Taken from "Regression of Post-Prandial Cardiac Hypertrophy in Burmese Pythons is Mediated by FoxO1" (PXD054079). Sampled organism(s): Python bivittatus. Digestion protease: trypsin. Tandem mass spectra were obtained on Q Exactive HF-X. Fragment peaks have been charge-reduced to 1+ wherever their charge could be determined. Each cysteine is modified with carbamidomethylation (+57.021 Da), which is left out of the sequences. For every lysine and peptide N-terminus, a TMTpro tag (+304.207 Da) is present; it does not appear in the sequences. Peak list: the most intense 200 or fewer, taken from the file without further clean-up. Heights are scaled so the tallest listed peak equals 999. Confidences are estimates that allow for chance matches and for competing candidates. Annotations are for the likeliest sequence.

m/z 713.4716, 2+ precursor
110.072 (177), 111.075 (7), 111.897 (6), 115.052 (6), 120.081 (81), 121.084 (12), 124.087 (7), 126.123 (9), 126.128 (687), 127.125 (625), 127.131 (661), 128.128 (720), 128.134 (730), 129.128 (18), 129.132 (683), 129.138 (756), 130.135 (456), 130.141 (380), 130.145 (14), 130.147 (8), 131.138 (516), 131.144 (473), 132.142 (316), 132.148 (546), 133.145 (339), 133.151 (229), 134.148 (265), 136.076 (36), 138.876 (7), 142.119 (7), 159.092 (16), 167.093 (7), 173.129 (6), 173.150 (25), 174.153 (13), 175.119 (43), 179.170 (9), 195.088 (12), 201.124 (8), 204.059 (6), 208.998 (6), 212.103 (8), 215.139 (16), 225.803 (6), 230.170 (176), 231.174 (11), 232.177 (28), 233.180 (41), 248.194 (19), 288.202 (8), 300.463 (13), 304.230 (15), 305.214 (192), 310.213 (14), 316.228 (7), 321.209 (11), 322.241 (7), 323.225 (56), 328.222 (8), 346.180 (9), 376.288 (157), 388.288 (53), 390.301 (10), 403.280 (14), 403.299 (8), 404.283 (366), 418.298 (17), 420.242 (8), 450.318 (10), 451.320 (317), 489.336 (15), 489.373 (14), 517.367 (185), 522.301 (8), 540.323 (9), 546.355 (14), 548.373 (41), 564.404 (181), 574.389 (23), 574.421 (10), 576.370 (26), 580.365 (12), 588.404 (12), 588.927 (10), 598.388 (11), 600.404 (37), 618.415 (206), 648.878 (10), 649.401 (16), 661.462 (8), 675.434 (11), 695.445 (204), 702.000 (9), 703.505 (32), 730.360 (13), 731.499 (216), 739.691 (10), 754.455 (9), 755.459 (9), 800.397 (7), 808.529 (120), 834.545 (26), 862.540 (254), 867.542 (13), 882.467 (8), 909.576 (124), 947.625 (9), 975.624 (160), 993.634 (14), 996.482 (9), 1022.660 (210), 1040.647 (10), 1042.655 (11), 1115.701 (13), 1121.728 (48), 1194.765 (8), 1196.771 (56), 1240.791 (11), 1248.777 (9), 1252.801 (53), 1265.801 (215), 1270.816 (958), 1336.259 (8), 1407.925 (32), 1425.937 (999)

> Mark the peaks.
reporter ion 126.123
reporter ion 126.128
reporter ion 127.125
reporter ion 127.131
reporter ion 128.128
reporter ion 128.134
reporter ion 129.128
reporter ion 129.132
reporter ion 129.138
reporter ion 130.135
reporter ion 130.141
reporter ion 130.145
reporter ion 130.147
reporter ion 131.138
reporter ion 131.144
reporter ion 132.142
reporter ion 132.148
reporter ion 133.145
reporter ion 133.151
reporter ion 134.148
int. LT 215.139
intact tag 305.214
int. LTL-H2O 310.213
int. LTL 328.222
int. TLM 346.180
a(1) 376.288
b(1) 404.283
y(1) 451.320
a(2) 489.373
b(2) 517.367
y(2) 564.404
b(3)-H2O 600.404
b(3) 618.415
y(3) 695.445
a(4) 703.505
b(4) 731.499
y(4) 808.529
a(5) 834.545
b(5) 862.540
y(5) 909.576
a(6) 947.625
b(6) 975.624
y(6) 1022.660
parent 1425.937

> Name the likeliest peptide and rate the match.
#1 VLTLMLK (prob. 99%)